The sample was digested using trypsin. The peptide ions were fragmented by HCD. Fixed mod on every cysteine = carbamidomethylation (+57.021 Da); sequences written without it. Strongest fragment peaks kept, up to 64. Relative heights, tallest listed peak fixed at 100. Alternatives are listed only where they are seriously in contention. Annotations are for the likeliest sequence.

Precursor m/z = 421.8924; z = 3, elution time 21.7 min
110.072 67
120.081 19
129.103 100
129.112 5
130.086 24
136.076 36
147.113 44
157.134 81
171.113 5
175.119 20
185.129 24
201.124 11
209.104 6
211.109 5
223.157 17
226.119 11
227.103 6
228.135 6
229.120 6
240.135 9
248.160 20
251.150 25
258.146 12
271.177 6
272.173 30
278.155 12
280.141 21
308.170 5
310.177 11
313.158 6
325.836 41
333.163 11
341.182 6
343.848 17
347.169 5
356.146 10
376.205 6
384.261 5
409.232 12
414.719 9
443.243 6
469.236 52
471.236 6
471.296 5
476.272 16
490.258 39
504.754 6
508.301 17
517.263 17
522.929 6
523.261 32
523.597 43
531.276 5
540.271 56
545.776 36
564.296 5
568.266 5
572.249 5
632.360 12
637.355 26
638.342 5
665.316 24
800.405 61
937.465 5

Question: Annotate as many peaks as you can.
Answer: 110.072 = imm H | 136.076 = imm Y | 157.134 = a2 | 175.119 = y1 | 185.129 = b2 | 272.173 = y2 | 280.141 = internal-AAH | 409.232 = y3 | 469.236 = y7 2+ | 504.754 = y8 2+ | 508.301 = y4 | 540.271 = y9 2+ | 800.405 = y6 | 937.465 = y7

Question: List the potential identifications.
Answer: AIAAHYEVHPR
P(correct): 99%

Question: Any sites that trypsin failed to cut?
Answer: None were missed.

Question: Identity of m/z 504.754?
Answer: m/z 504.754 is identified as y8 2+, representing the last 8 residues (AHYEVHPR), charge 2+.